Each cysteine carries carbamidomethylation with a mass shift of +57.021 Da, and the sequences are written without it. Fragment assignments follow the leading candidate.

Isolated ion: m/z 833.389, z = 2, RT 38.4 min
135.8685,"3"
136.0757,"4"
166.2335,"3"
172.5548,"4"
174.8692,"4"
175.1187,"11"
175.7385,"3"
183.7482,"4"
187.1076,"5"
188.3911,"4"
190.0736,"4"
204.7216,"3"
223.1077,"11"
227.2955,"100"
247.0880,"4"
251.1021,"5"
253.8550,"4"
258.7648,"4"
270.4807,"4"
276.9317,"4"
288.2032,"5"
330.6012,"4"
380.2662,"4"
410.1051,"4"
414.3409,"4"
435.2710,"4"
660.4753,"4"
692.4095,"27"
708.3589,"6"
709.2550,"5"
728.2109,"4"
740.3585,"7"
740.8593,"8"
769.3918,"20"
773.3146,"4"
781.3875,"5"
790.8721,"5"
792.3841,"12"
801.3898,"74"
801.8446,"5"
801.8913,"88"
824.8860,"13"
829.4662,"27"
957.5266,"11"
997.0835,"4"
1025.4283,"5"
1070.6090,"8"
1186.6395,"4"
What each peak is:
m/z 801.8913: precursor-CH4SO²⁺ 13C
m/z 801.3898: precursor-CH4SO²⁺
m/z 692.4095: y6
m/z 829.4662: y7
m/z 175.1187: y1
m/z 957.5266: y8
m/z 1070.6090: y9
m/z 740.8593: y12²⁺ 13C
m/z 740.3585: y12²⁺
m/z 708.3589: y12-CH4SO²⁺
m/z 709.2550: b6
m/z 288.2032: y2
m/z 435.2710: y3
m/z 410.1051: internal-M[+15.9949]M[+15.9949]D
m/z 773.3146: b7-CH4SO
Ranking:
1. GEM[+15.9949]M[+15.9949]DLQHGSLFLR	99%
Modifications: oxidation on M3 and oxidation on M4 | Formula: C70H112N20O23S2 | Matched intensity: 52% | Bonds covered: 8 of 13 | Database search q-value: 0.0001 | Protein: L-lactate dehydrogenase A chain (LDHA, P00338) | Position in protein: 60-73 | Precursor neutral mass: 1664.763 Da | Stretches of unproven order: G1-E2, M3-D5, G9-L11

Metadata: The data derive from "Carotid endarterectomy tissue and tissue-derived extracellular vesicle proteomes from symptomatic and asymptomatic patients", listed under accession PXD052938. Species sampled: Homo sapiens. Carotid endarterectomy specimens from symptomatic and asymptomatic patients were dissected into the maximally diseased plaque zone and adjacent marginal zones. Extracellular vesicles were isolated from each region and profiled by label-free proteomics alongside a subset of intact tissues. The aim is to see how the plaque vesicle proteome differs by symptom status and tissue region. Proteolysis was carried out with trypsin. Spectra from Orbitrap Exploris 480, fragmentation method HCD.